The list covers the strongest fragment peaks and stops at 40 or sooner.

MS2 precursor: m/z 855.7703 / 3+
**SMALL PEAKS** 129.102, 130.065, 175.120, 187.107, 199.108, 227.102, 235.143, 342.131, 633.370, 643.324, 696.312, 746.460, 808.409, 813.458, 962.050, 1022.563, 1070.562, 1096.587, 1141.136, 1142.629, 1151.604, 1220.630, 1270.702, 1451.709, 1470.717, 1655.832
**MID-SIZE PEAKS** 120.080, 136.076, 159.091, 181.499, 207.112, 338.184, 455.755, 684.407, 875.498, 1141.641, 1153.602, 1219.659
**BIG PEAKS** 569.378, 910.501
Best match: TVHPVVLEFESSSGWPEDPLAIR [near certain, 99%]
Modified residues: none
Formula: C117H177N29O36
Calculated monoisotopic mass: 2564.2911 Da
Bonds covered: 13 of 22
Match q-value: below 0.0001
From protein: Nrap protein (TGME49_207720, S8GKT4)
Protein positions: 1088-1110
Precursor neutral mass: 2564.289 Da
Assigned peaks: y8 = 910.501, y5 = 569.378, immonium W = 159.091, y8++ = 455.755, immonium F = 120.080, b8 = 875.498, y10 = 1153.602, y6 = 684.407, b3 = 338.184, b10 = 1151.604, y9 = 1096.587, b14-H2O = 1451.709, y1 = 175.120, y7 = 813.458, internal PE = 227.102, internal PED = 342.131, internal PE-CO = 199.108, b7 = 746.460, b15 = 1655.832, b6 = 633.370, b9 = 1022.563, b11-H2O = 1220.630

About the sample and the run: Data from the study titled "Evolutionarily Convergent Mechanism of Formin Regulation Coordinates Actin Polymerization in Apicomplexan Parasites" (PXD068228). Source organism: Toxoplasma gondii ME49. The sample: strain: ME49; extract: in-gel tryptic digest. Proteolysis was carried out with trypsin. The instrument was Orbitrap Eclipse.